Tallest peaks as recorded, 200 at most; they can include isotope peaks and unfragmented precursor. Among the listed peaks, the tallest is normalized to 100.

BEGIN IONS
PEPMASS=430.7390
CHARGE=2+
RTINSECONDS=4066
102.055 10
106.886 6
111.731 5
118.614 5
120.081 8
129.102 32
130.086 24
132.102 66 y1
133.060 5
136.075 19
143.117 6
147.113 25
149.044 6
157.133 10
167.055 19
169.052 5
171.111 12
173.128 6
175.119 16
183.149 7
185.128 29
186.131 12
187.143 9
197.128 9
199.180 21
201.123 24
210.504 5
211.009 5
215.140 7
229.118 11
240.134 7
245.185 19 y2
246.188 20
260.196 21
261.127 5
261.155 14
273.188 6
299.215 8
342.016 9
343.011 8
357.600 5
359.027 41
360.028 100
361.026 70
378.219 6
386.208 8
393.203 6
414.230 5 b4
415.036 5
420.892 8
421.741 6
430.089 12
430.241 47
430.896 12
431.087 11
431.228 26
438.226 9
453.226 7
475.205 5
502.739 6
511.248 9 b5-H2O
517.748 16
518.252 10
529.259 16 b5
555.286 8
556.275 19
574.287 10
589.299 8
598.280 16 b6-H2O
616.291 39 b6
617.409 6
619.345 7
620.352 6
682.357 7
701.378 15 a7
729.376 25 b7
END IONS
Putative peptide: KGDLDSLI, 95%
Mods: none
Calculated monoisotopic mass: 859.4651 Da
Error: -1.9 ppm
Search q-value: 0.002
Stretches of unproven order: K1-L4

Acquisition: Sampled organism(s): Marchantia polymorpha. The proteins had been digested by trypsin. For these measurements the instrument was Q Exactive Plus and fragmentation was done by HCD.